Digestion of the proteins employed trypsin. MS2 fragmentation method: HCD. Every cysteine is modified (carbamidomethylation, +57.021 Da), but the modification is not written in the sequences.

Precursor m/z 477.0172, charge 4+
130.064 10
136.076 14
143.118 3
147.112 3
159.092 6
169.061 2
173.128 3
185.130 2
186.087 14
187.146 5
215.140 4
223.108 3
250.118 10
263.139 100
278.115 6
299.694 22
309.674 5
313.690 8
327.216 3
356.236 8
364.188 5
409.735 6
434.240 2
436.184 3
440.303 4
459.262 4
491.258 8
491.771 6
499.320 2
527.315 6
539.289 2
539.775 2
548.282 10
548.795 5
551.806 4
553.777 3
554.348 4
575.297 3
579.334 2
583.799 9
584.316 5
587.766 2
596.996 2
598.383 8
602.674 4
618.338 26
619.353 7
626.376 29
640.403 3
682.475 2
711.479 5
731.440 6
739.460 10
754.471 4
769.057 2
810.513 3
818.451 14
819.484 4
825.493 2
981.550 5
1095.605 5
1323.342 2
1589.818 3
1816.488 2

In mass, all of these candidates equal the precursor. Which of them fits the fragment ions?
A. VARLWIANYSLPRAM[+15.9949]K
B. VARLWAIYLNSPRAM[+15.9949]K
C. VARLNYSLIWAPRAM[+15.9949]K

It is A, VARLWIANYSLPRAM[+15.9949]K. b and y ions with a match: 15 for A, 10 for B and 8 for C.

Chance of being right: 0.99
Fragment ions: immonium Y = 136.076, a2 = 143.118, y1 = 147.112, immonium W = 159.092, y5++ = 309.674, b5++ = 313.690, b3 = 327.216, int(YSL) = 364.188, y7++ = 409.735, int(ANYS) = 436.184, b4 = 440.303, y8-CH4SO++ = 459.262, y8++ = 491.258, y9-H2O++ = 539.289, y9-NH3++ = 539.775, y9++ = 548.282, y10-CH4SO++ = 551.806, y10-NH3++ = 575.297, y10++ = 583.799, a5 = 598.383, y15+++ = 602.674, y5 = 618.338, b5 = 626.376, b6 = 739.460, b7 = 810.513, y7 = 818.451